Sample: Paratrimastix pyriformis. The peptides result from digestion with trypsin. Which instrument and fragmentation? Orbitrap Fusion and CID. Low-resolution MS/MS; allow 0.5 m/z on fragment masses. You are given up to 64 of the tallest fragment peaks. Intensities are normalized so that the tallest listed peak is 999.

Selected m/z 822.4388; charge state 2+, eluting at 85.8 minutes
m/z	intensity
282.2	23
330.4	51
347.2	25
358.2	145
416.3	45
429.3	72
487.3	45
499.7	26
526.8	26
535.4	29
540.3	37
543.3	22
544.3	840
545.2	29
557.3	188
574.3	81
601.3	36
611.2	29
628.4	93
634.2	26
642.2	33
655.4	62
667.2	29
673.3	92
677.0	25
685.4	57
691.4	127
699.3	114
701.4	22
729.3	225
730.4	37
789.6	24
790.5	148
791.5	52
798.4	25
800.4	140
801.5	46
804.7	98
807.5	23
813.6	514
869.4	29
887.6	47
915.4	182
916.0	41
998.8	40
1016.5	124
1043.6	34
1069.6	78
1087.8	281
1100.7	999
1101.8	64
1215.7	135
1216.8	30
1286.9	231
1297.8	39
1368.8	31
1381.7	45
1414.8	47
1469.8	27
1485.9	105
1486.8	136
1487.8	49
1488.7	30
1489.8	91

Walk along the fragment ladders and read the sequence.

At charge 2+, a precursor m/z of 822.4388 gives a neutral mass of 1642.863 Da.

y ladder as read from the C-terminus, with water plus a proton (19.018) as the base:
y? 347.2: +328.2 = residues not identified by this step
y? 557.3: +210.1 = perhaps L/I + P (order unknown)
y? 628.4: +71.1 = A
y? 1043.6: +415.2 = residues not identified by this step
y? 1100.7: +57.1 = G
y? 1215.7: +115.0 = D
y? 1286.9: +71.2 = A
What is left from the last y ion to MH+: 357.0 = Q with the terminal +229.16

b ladder as read from the N-terminus, with a proton (1.007) as the base:
b1 358.2: +357.2 = Q with the terminal +229.16
b2 429.3: +71.1 = A
b3 544.3: +115.0 = D
b4 601.3: +57.0 = G
b? 1016.5: +415.2 = residues not identified by this step
b? 1087.8: +71.3 = A
b? 1297.8: +210.0 = perhaps L/I + P (order unknown)
b? 1368.8: +71.0 = A
b? 1469.8: +101.0 = T
The whole peptide (MH+ - H2O) lies 156.1 above the last b ion, matching R

Partial sequence: (tmt)-QADG[415.2 Da]A[210.0 Da]ATR.

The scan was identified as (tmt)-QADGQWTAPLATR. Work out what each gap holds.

415.2 = QWT (calculated 415.186)
210.0 = PL (calculated 210.137)
The whole peptide comes to 1642.863 Da, against 1642.863 measured.

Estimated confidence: 99%
Explained peaks:
ion	m/z
y3+	347.2
y5+	557.3
y6+	628.4
y9+	1043.6
y10+	1100.7
y11+	1215.7
y12+	1286.9
b1+	358.2
b2+	429.3
b3+	544.3
b4+	601.3
b7+	1016.5
b8+	1087.8
b10+	1297.8
b11+	1368.8
b12+	1469.8
y5-NH3+	540.3
b8-H2O+	1069.6
a5+	701.4
b5+ or y7+	729.3
b6+ or y8+	915.4
parent-H2O++	813.6
b3+ iso1	545.2
y10+ iso1	1101.8
y11+ iso1	1216.8